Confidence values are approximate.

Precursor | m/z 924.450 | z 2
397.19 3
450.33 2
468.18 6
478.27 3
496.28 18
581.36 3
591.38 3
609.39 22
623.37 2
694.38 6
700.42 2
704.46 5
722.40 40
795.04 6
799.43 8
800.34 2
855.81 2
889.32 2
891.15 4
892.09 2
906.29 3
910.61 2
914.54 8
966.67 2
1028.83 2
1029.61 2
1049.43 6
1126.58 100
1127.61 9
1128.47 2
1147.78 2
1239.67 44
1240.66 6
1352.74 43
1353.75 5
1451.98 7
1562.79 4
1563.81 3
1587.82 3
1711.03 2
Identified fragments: {"b(4)": 397.19, "a(5)": 468.18, "b(5)-H2O": 478.27, "b(5)": 496.28, "a(6)": 581.36, "b(6)-H2O": 591.38, "b(6)": 609.39, "a(7)": 694.38, "y(6)": 700.42, "b(7)-H2O": 704.46, "b(7)": 722.40, "y(14)^2+": 795.04, "y(7)": 799.43, "y(7) 13C": 800.34, "y(8)": 914.54, "b(10)": 1049.43, "y(10)": 1126.58, "y(10) 13C": 1127.61, "y(11)": 1239.67, "y(11) 13C": 1240.66, "y(12)": 1352.74, "y(12) 13C": 1353.75, "y(13)": 1451.98}
Shortlist:
- SGDHVILPDDVYGGTFR - 0.99
Modifications: none | Elemental formula: C82H122N22O27 | Theoretical neutral mass: 1846.8850 Da | Organism: Staphylococcus aureus | Neutral mass: 1846.885 Da | Order not fixed by the main ion series: S1-D3, P8-D9, Y12-R17

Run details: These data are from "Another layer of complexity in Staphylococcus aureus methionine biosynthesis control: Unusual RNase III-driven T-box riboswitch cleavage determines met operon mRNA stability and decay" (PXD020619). The sample originates from Staphylococcus aureus subsp. aureus str. Newman. For digestion, trypsin was used. Fragment masses are of low resolution, good to about 0.5 m/z.